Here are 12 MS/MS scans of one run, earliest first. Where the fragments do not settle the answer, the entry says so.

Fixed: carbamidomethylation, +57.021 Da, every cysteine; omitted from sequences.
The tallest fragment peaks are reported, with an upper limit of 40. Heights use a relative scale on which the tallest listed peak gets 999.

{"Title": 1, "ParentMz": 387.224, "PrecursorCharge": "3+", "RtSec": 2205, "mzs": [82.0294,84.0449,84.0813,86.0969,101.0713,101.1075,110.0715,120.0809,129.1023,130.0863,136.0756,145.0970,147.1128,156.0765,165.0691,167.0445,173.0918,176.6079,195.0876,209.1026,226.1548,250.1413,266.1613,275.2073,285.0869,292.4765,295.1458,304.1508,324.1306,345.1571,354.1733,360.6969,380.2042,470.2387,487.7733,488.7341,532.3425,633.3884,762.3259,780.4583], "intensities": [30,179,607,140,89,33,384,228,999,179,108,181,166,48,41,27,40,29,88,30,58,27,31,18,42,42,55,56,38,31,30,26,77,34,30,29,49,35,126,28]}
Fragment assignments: 147.11 is y1 +K, 275.21 is y2 +K, 532.34 is y5 +SGL, 633.39 is y6 +T, 780.46 is y7 +F, 487.77 is y9^2+ +GH, 380.20 is b4, 129.10 is y1-18, 130.09 is y1-17, 84.08 is immonium K-17, 86.10 is immonium L/I, 101.11 is immonium K, 110.07 is immonium H, 120.08 is immonium F
Proposed sequence: GKGHFTSGLKK
Posterior probability: 0.99
Runners-up: nothing close
Calculated mass: 1158.6509 Da
Source protein: Succinate--CoA ligase [GDP-forming] subunit beta, mitochondrial (TRIADDRAFT_55336, B3RUL6)
Order not shown by the fragments: G1-K2, G3-H4, S7-L9

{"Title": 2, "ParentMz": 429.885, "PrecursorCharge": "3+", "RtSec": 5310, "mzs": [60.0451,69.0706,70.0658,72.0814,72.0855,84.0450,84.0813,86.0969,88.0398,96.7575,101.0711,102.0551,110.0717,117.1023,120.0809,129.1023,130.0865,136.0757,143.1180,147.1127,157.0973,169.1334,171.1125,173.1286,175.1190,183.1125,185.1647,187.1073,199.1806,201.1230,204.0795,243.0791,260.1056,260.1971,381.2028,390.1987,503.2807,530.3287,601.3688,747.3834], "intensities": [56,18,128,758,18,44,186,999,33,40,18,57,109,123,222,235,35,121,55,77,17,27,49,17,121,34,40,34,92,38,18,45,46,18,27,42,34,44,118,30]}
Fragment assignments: 147.11 is y1 +K, 390.20 is y3 +NE, 503.28 is y4 +I, 129.10 is y1-18, 130.09 is y1-17, 260.11 is int. VC, 60.05 is immonium S, 72.08 is immonium V, 84.05 is immonium E-18, 84.08 is immonium K-17, 86.10 is immonium L/I, 102.06 is immonium E, 120.08 is immonium F, 136.08 is immonium Y
Proposed sequence: KVCYSFINEK
Posterior probability: 0.90
Runners-up: nothing close
Calculated mass: 1286.6329 Da
Source protein: Uncharacterized protein (TRIADDRAFT_54273, B3RRK3)
Order not shown by the fragments: K1-F6, N8-E9

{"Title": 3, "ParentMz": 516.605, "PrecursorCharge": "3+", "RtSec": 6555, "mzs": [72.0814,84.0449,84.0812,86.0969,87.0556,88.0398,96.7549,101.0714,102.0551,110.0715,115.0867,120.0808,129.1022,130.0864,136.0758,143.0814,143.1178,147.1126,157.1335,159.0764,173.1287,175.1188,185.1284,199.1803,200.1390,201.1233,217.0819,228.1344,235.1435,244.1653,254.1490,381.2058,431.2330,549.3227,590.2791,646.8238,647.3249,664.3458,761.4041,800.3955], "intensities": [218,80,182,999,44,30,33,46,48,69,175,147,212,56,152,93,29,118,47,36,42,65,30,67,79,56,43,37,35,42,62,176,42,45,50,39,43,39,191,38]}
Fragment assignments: 147.11 is y1 +K, 800.40 is y6, 590.28 is y9^2+ +NQH, 646.82 is y10^2+ +L, 143.08 is b2 +AA, 129.10 is y1-18, 130.09 is y1-17, 115.09 is a2, 157.13 is int. AL-28, 185.13 is int. AL, 200.14 is int. LN-28, 228.13 is int. LN, 84.04 is immonium Q-17, 84.08 is immonium K-17, 86.10 is immonium L/I, 87.06 is immonium N, 101.07 is immonium Q, 110.07 is immonium H, 120.08 is immonium F, 136.08 is immonium Y, 647.32 is y10^2+ iso1
Proposed sequence: AALLNQHYQTNFK
Posterior probability: 0.90
Runners-up: nothing close
Calculated mass: 1546.7892 Da
Source protein: Glutamyl-tRNA synthetase (TRIADDRAFT_54976, B3RQG2)
Order not shown by the fragments: N5-H7, Y8-F12

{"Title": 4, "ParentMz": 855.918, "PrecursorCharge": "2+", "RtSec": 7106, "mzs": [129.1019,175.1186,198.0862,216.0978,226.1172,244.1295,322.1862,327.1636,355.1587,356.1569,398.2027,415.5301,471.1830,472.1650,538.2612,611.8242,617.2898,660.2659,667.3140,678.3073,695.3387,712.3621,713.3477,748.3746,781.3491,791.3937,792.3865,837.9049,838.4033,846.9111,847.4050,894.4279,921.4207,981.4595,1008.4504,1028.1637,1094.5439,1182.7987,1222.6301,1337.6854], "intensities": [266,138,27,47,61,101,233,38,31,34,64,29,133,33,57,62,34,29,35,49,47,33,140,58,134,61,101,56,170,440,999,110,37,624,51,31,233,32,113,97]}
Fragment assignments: 175.12 is y1 +R, 322.19 is y2 +F, 538.26 is y4 +SE, 667.31 is y5 +E, 781.35 is y6 +N, 894.43 is y7 +L, 981.46 is y8 +S, 1094.54 is y9 +I, 1222.63 is y10 +K, 611.82 is y10^2+, 1337.69 is y11 +D, 748.37 is y13^2+ +SA, 216.10 is b2 +QS, 617.29 is b6, 695.34 is b13^2+, 198.09 is b2-18, 356.16 is b4-18, 471.18 is b5-18, 472.17 is b5-17, 712.36 is b7-18, 713.35 is b7-17, 846.91 is parent-18^2+, 847.41 is parent-17^2+, 244.13 is int. DK
Proposed sequence: QSSADKISLNESEFR
Posterior probability: 0.99
Runners-up: nothing close
Calculated mass: 1709.8220 Da
Source protein: Transaldolase (TRIADDRAFT_38460, B3SBL6)
Order not shown by the fragments: Q1-S2, S3-A4, S12-E13

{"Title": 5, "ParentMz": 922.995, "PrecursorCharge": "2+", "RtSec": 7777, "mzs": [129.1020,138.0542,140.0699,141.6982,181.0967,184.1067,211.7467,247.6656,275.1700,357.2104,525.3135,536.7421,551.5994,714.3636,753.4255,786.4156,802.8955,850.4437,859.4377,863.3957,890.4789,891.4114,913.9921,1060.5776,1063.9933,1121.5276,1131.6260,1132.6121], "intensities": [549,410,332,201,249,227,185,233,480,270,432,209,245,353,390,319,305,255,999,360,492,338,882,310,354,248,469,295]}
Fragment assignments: 275.17 is y3 +GAK, 525.31 is y5 +HL, 753.43 is y7 +LD, 890.48 is y8 +H, 1060.58 is y10 +AV, 1131.63 is y11 +A, 357.21 is b3 +KLD, 714.36 is b6 +EEV, 129.10 is y1-18, 850.44 is y16-17^2+, 913.99 is parent-18^2+
Proposed sequence: KLDEEVAAVHLDHLGAK
Posterior probability: 0.90
Runners-up: nothing close
Calculated mass: 1843.9792 Da
Source protein: Adenosylhomocysteinase (TRIADDRAFT_63278, B3RVD8)
Order not shown by the fragments: K1-D3, E4-V6, A8-V9, L11-D12, H13-L14, G15-K17

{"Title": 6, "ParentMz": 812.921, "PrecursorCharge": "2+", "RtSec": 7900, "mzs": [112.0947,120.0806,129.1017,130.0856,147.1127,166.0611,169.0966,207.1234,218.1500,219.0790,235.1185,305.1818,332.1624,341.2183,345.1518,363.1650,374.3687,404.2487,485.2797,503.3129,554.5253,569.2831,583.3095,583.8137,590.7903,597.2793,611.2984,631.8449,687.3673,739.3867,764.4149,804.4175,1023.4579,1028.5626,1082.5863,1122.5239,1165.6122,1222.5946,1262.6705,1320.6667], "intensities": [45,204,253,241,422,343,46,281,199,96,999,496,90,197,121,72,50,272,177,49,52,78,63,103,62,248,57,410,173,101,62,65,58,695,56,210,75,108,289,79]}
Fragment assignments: 147.11 is y1 +K, 218.15 is y2 +A, 305.18 is y3 +S, 404.25 is y4 +V, 503.31 is y5 +V, 1028.56 is y10, 1165.61 is y11 +H, 583.31 is y11^2+, 1262.67 is y12 +P, 631.84 is y12^2+, 739.39 is y14^2+ +SQ, 363.17 is b3 +FSQ, 597.28 is b5 +PH, 1023.46 is b9, 1122.52 is b10 +V, 611.30 is b11^2+ +V, 1320.67 is b12 +V, 129.10 is y1-18, 130.09 is y1-17, 687.37 is y13-17^2+, 345.15 is b3-18, 569.28 is a5, 804.42 is parent-17^2+, 207.12 is int. PH-28, 235.12 is int. PH, 120.08 is immonium F
Proposed sequence: FSQPHPDDVVVVSAK
Posterior probability: 0.99
Runners-up: nothing close
Calculated mass: 1623.8257 Da
Source protein: Uncharacterized protein (TRIADDRAFT_37427, B3RT97)
Order not shown by the fragments: S2-Q3, P6-V9

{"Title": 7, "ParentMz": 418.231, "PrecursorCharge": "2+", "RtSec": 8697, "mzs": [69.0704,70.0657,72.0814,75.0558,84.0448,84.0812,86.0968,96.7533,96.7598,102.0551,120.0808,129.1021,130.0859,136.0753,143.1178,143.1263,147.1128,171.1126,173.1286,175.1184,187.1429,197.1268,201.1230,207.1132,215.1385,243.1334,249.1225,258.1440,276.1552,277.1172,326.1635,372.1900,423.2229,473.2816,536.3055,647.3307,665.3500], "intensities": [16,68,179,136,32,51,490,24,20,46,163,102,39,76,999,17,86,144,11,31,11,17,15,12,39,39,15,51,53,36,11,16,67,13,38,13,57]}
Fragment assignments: 147.11 is y1 +K, 276.16 is y2 +E, 423.22 is y3 +F, 536.31 is y4 +L, 665.35 is y5 +E, 171.11 is b2 +GI, 129.10 is y1-18, 130.09 is y1-17, 258.14 is y2-18, 143.12 is a2, 215.14 is int. IE-28, 243.13 is int. IE, 249.12 is int. FE-28, 277.12 is int. FE, 84.04 is immonium E-18, 84.08 is immonium K-17, 86.10 is immonium L/I, 102.06 is immonium E, 120.08 is immonium F
Proposed sequence: GIELFEK
Posterior probability: 0.99
Runners-up: nothing close
Calculated mass: 834.4487 Da
Source protein: Uncharacterized protein (TRIADDRAFT_24576, B3RTK8)
Order not shown by the fragments: G1-I2

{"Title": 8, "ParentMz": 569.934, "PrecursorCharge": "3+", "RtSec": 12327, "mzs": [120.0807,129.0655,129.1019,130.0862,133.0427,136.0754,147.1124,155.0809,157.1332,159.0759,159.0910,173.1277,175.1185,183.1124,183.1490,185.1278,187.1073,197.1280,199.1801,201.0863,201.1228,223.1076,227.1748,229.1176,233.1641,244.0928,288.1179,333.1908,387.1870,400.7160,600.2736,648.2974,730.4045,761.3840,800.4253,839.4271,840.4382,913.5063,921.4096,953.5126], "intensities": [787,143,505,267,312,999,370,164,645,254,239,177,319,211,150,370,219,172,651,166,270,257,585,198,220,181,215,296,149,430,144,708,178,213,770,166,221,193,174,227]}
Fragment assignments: 147.11 is y1 +K, 333.19 is y2 +W, 648.30 is y5 +GEE, 761.38 is y6 +L, 921.41 is y7 +C, 201.12 is b2 +IS, 129.10 is y1-18, 130.09 is y1-17, 223.11 is y3-17^2+, 183.11 is b2-18, 173.13 is a2, 288.12 is int. SAE, 387.19 is int. SAEV, 133.04 is immonium C(cam), 159.09 is immonium W
Proposed sequence: ISAEVSAECLGEEWK
Posterior probability: 0.90
Runners-up: nothing close
Calculated mass: 1706.7822 Da
Source protein: 40S ribosomal protein S6 (TRIADDRAFT_63768, B3RSK1)
Order not shown by the fragments: I1-S2, A3-E8, G11-E13

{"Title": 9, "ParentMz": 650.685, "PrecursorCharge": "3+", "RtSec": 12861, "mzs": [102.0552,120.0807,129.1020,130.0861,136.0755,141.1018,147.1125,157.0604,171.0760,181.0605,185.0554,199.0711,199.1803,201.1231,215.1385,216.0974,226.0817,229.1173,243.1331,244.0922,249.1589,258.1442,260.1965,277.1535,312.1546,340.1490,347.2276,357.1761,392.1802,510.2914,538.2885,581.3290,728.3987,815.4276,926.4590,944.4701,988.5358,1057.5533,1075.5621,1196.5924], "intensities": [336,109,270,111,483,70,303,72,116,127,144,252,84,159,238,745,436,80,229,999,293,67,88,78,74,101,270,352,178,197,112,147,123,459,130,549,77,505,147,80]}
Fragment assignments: 147.11 is y1 +K, 1075.56 is y10, 538.29 is y10^2+, 277.15 is b2 +LY, 392.18 is b3 +D, 129.10 is y1-18, 130.09 is y1-17, 1057.55 is y10-18, 249.16 is a2, 258.14 is int. GVT, 102.06 is immonium E, 136.08 is immonium Y
Proposed sequence: LYDILGVTPTASDSELKK
Posterior probability: 0.60
Runners-up: something else (0.40)
Further peaks fit a co-eluting peptide: NELESFAYSLK (2+), giving 244.09 is b2, 260.20 is y2, 347.23 is y3, 357.18 is b3, 510.29 is y4, 581.33 is y5, 728.40 is y6, 815.43 is y7, 944.47 is y8

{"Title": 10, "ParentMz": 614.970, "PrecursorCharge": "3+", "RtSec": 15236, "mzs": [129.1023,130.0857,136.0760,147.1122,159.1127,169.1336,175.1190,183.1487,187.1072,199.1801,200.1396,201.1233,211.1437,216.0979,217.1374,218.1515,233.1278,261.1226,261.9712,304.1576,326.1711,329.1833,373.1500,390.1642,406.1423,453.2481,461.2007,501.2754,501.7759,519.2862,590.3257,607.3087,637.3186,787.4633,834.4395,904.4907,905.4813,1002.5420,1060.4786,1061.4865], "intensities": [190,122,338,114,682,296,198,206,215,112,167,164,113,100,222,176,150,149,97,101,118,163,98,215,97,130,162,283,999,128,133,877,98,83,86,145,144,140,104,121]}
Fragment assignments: 147.11 is y1 +K, 218.15 is y2 +A, 607.31 is y5 +PYE, 304.16 is y5^2+, 834.44 is y7 +NI, 187.11 is b2 +SV, 129.10 is y1-18, 130.09 is y1-17, 200.14 is y2-18, 201.12 is y2-17, 329.18 is y3-18, 159.11 is a2, 390.16 is int. PYE, 461.20 is int. PYEA, 136.08 is immonium Y
Proposed sequence: SVQM[+15.9949]FLDATNIPYEAK
Posterior probability: 0.90
Runners-up: nothing close
Calculated mass: 1841.8870 Da
Source protein: glutathione transferase (TRIADDRAFT_38086, B3S535)
Order not shown by the fragments: S1-V2, Q3-T9, N10-I11, P12-E14

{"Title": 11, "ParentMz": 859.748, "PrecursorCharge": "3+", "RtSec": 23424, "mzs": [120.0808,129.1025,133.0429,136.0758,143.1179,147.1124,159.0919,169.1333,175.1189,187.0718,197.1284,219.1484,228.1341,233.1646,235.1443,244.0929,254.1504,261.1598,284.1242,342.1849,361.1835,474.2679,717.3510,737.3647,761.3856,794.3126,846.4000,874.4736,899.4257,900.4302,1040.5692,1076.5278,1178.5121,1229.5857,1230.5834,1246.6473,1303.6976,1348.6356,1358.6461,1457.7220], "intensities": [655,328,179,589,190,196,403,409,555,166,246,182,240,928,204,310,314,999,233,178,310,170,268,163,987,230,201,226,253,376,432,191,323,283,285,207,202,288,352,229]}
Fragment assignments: 147.11 is y1 +K, 761.39 is y7, 874.47 is y8 +I, 1076.53 is y10 +SD, 794.31 is b6, 129.10 is y1-18, 1230.58 is y22-18^2+, 235.14 is a2, 254.15 is int. PVG, 284.12 is int. PGE, 342.18 is int. PML, 133.04 is immonium C(cam), 136.08 is immonium Y
Proposed sequence: VYCENQPMLPVGLSDIPGESMLK
Posterior probability: 0.90
Runners-up: nothing close
Calculated mass: 2576.2325 Da
Source protein: Casein kinase II subunit beta (TRIADDRAFT_6279, B3RP36)
Order not shown by the fragments: V1-Q6, P7-L13, S14-D15, P17-L22
Further peaks fit a co-eluting peptide: EGVSQQLGNWMGISNMENELGER (3+), giving 175.12 is y1, 187.07 is b2, 361.18 is y3, 474.27 is y4, 717.35 is y6, 846.40 is y7, 1178.51 is y10

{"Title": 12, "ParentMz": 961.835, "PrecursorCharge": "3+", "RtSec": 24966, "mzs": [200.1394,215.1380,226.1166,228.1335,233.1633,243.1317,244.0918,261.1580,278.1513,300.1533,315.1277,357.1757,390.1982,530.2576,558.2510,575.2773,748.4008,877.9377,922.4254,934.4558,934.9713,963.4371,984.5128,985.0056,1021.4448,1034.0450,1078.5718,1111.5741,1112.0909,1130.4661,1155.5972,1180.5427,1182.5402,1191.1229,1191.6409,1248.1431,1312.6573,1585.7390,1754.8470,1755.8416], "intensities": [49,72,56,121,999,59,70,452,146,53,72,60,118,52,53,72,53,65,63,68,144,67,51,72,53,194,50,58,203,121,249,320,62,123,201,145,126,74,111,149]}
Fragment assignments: 278.15 is y2 +MK, 1180.54 is y10, 1754.85 is y15, 877.94 is y15^2+, 1111.57 is y20^2+, 261.16 is b2 +FL, 390.20 is b3 +E, 575.28 is b5 +NA, 558.25 is b5-17, 233.16 is a2, 215.14 is int. LE-28, 243.13 is int. LE, 244.09 is int. EN, 315.13 is int. ENA, 357.18 is int. LEN, 1755.84 is y15 iso1
Proposed sequence: FLENASGVVVIGLFEKPSVEFDEVMK
Posterior probability: 0.90
Runners-up: nothing close
Calculated mass: 2882.4776 Da
Source protein: Thioredoxin domain-containing protein (TRIADDRAFT_60230, B3S7N1)
Order not shown by the fragments: F1-L2, N4-A5, G7-I11, G12-K16, P17-V24, M25-K26

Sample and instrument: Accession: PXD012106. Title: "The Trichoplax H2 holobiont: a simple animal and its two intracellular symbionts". Organism of origin: Trichoplax sp. H2. The digesting enzyme was trypsin. Which instrument and fragmentation? Q Exactive and HCD.